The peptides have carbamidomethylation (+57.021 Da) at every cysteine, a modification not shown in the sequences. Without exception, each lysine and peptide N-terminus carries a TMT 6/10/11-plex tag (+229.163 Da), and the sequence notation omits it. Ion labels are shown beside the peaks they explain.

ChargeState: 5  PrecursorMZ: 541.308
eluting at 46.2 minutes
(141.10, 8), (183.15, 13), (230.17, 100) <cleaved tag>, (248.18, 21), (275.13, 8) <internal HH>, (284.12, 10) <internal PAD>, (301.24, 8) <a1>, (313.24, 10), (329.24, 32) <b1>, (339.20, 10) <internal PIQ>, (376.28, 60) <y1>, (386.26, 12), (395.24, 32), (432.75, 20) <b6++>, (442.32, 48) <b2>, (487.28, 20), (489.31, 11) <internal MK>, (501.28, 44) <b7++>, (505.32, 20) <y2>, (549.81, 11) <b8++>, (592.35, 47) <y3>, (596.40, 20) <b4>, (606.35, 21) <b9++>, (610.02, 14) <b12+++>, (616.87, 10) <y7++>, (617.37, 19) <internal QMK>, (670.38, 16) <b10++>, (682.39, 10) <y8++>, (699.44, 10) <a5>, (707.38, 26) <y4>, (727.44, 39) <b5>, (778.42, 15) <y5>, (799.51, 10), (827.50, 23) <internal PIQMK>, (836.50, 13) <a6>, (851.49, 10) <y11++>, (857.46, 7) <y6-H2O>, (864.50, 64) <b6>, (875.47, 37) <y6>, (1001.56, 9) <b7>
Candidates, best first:
1. VLPGMHHPIQMKPADSEK (very high)
PTMs: only the fixed ones | Molecular formula: C112[13C]12H203N28[15N]3O31S2 | Monoisotopic mass: 2701.5016 Da | Explained intensity: 86% | Bonds covered: 16 of 17 | Protein match: CUGBP Elav-like family member 1 isoform X1 (Celf1, A0A9J7GB75) | Position in protein: 111-128 | Precursor neutral mass: 2701.504 Da | Order not shown by the fragments: P3-G4

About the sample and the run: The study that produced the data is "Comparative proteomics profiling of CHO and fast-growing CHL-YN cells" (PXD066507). In terms of species, the sample is from Cricetulus griseus. The sample: tmt channels: CHO-K1-IgG cells, CHL-YN-IgG cells, lung tissue (triplicates); fraction: 24. Digestion was done with trypsin. Acquired on Orbitrap Fusion Lumos with HCD.